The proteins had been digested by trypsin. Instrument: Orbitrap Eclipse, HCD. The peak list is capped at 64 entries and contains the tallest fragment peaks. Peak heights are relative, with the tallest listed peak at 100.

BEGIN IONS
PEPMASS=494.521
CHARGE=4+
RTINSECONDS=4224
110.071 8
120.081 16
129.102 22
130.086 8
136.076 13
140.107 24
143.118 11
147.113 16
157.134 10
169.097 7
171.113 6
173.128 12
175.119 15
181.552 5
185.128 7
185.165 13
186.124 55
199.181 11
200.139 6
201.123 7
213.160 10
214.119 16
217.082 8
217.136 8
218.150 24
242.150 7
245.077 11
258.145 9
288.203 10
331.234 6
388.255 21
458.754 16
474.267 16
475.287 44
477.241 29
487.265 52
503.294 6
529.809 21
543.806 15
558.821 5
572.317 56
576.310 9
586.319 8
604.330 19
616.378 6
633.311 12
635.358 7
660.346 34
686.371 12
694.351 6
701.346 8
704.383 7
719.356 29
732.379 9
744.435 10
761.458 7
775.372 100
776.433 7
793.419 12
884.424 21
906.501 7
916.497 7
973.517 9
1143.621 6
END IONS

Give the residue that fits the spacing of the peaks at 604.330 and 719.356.
Here the gap is 115.026, a match for aspartate (D) with its residue mass of 115.027.

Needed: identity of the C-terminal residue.
Lysine, symbol K.

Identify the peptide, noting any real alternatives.
IASHSHVK[+56.0262]GLGLDESGLAK
Match probability: 90%

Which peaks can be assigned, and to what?
  110.071 imm(H)
  129.102 y1-H2O
  130.086 y1-NH3
  143.118 internal GL-CO
  147.113 y1
  157.134 a2
  171.113 internal GL
  185.128 b2
  200.139 y2-H2O
  201.123 y2-NH3
  217.082 internal ES
  218.150 y2
  242.150 internal K[+56.0262]G
  245.077 internal DE
  258.145 internal SGL
  331.234 y3
  388.255 y4
  458.754 b8²⁺
  475.287 y5
  487.265 b9²⁺
  543.806 b10²⁺
  572.317 b11²⁺
  586.319 y6-H2O
  604.330 y6
  633.311 b6
  686.371 b13²⁺
  701.346 y7-H2O
  704.383 a7
  719.356 y7
  732.379 b7
  916.497 b8
  973.517 b9
  1143.621 b11

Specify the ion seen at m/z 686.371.
The peak at m/z 686.371 is the ion b13²⁺, which here means the first 13 residues (IASHSHVKGLGLD), charge 2+.

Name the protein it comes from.
RuvB-like 1 (RUVBL1, Q9Y265, Homo sapiens), residues 15 to 33.

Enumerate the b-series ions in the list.
b2, b6, b7, b8, b9, b10, b11 and b13.

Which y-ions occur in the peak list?
y1, y2, y3, y4, y5, y6 and y7.